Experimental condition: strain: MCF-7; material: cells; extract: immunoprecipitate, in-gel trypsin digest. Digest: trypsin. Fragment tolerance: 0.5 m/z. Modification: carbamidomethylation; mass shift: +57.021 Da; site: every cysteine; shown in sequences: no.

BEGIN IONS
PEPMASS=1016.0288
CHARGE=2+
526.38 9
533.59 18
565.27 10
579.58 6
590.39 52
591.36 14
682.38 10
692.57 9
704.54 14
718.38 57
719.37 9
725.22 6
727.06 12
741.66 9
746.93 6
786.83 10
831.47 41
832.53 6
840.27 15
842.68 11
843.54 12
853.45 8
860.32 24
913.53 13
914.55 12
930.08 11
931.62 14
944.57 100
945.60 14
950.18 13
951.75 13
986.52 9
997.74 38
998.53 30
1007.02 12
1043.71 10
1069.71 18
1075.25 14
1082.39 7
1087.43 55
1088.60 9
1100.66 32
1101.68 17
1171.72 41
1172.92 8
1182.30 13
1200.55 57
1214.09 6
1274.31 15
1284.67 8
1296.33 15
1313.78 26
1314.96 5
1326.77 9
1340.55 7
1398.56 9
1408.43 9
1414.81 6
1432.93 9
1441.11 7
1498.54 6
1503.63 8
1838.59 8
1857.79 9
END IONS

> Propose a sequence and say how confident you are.
1. [Acetyl]-SLEGGNFIAGVLIQGTQER (confidence 85%)
2. none of these (confidence 15%)

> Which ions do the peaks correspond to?
590.39 -> y5, 718.38 -> y6 +Q, 831.47 -> y7 +I, 944.57 -> y8 +L, 1043.71 -> y9 +V, 1100.66 -> y10 +G, 1171.72 -> y11 +A, 1284.67 -> y12 +I, 951.75 -> y18++, 931.62 -> b9, 1087.43 -> b11 +GV, 1200.55 -> b12 +L, 1313.78 -> b13 +I, 1414.81 -> y13-NH3, 843.54 -> b8-NH3, 913.53 -> b9-H2O, 1007.02 -> prec-H2O++, 591.36 -> y5 13C, 945.60 -> y8 13C, 1088.60 -> b11 13C, 1101.68 -> y10 13C, 1172.92 -> y11 13C, 1314.96 -> b13 13C